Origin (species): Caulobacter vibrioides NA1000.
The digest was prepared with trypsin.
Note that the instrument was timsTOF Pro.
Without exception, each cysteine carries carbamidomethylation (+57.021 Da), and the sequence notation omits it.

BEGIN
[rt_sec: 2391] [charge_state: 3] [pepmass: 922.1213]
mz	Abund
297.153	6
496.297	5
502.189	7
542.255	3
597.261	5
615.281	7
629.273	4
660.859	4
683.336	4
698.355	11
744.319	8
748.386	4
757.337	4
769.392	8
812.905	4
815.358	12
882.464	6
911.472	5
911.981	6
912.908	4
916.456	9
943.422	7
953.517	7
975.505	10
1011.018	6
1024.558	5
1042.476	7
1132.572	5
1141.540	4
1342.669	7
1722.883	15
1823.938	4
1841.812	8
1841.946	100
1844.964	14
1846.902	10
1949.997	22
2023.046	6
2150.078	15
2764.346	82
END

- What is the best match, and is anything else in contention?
  WGEELEAGAVVESSPAQAALASDIAHR
Probability: 0.99

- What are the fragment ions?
  - int(PAQ), 297.15
- y4+, 496.30
- b4+, 502.19
- b5-H2O+, 597.26
- b5+, 615.28
- y13++, 660.86
- y6+, 698.36
- b6+, 744.32
- y7+, 769.39
- b7+, 815.36
- y8+, 882.46
- y18++, 911.47
- y18++ M+1, 911.98
- parent-NH3+++, 916.46
- b9+, 943.42
- y9+, 953.52
- y20++, 975.51
- y21++, 1011.02
- y10+, 1024.56
- b10+, 1042.48
- b11+, 1141.54
- y17+, 1722.88
- y20+, 1950.00
- y22+, 2150.08
- parent+, 2764.35

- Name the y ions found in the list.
  y4, y6, y7, y8, y9, y10, y13, y17, y18, y20, y21 and y22.

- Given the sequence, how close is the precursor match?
  With a calculated m/z of 922.1227, the error comes to -1.6 ppm.

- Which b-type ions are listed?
  b4, b5, b6, b7, b9, b10 and b11.

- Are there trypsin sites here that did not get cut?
  No site was missed.